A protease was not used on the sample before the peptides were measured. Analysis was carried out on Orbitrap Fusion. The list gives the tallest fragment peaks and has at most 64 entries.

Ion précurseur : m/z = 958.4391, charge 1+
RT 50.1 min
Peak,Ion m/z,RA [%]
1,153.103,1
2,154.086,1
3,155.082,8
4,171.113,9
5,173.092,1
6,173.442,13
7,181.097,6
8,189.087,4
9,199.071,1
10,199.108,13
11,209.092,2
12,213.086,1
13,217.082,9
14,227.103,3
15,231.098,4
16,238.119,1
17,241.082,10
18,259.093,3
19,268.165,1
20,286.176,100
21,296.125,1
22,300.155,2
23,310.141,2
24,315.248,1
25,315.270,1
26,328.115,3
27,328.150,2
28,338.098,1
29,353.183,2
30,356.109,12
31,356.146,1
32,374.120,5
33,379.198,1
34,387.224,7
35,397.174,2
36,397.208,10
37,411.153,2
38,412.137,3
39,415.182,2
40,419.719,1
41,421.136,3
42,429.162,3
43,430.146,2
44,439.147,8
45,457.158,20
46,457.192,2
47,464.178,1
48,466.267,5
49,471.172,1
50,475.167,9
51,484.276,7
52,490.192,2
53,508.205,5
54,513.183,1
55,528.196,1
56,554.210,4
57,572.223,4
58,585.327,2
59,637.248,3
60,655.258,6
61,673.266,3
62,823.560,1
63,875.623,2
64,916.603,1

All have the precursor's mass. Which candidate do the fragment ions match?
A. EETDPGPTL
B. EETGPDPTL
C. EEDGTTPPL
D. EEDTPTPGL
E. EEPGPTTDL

The answer is D.

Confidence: very high, 99%
What each peak is:
ion	m/z
PG internal	155.082
y2-H2O	171.113
TP-H2O internal	181.097
DT-CO internal	189.087
DT-H2O internal	199.071
TP internal	199.108
DT internal	217.082
a2	231.098
b2	259.093
y3-H2O	268.165
y3	286.176
TPT internal	300.155
PTPG internal	353.183
b3	374.120
y4	387.224
TPTP internal	397.208
DTPT internal	415.182
b4-H2O	457.158
y5-H2O	466.267
b4	475.167
y5	484.276
b5-H2O	554.210
b5	572.223
y6	585.327
b6-H2O	655.258
b6	673.266